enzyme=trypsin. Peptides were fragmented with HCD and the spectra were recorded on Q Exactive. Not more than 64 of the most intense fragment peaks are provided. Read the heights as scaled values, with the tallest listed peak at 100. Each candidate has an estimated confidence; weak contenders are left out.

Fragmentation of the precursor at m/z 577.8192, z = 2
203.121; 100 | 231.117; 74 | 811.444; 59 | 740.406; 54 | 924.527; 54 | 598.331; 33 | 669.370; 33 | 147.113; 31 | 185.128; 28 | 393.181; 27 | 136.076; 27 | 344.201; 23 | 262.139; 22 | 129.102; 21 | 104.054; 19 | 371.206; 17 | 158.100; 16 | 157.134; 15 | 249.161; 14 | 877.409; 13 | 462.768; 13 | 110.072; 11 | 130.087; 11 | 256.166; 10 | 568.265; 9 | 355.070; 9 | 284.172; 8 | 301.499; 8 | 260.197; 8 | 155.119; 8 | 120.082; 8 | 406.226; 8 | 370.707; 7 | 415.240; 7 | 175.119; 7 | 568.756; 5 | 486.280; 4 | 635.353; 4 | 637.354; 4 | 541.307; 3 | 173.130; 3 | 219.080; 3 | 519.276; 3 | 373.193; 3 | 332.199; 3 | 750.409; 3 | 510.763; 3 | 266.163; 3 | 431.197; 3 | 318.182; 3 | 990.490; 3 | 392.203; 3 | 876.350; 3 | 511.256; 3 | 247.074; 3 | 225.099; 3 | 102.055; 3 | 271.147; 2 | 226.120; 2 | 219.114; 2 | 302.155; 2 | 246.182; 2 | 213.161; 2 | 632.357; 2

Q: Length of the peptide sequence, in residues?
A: 12 residues.

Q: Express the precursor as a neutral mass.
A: 1153.624 Da = 2 × (m/z − 1.00728).

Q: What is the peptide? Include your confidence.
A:
- MVLAAAGGISHK (99%)

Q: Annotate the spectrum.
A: {"imm(M)": 104.05, "imm(H)": 110.07, "y1-H2O": 129.10, "y1-NH3": 130.09, "y1": 147.11, "int LA-CO": 157.13, "int LA": 185.13, "a2": 203.12, "int VL": 213.16, "int SH": 225.10, "b2": 231.12, "int LAA": 256.17, "y2-H2O": 266.16, "y2": 284.17, "b3": 344.20, "y8^2": 370.71, "y3": 371.21, "y9^2": 406.23, "b4": 415.24, "y10^2": 462.77, "b5": 486.28, "y5": 541.31, "y6": 598.33, "y7": 669.37, "y8": 740.41, "y9": 811.44, "y10": 924.53}

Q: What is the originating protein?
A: Cytochrome b-c1 complex subunit 1, mitochondrial (UQCRC1, A0A8V1A3B4, Gallus gallus), residues 256 to 267 (shared; other genes: 1).

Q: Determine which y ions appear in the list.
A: y1, y2, y3, y5, y6, y7, y8, y9 and y10.

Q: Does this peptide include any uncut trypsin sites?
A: No missed cleavages.

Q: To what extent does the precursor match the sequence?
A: Against the calculated m/z of 577.8212, the error is -3.4 ppm.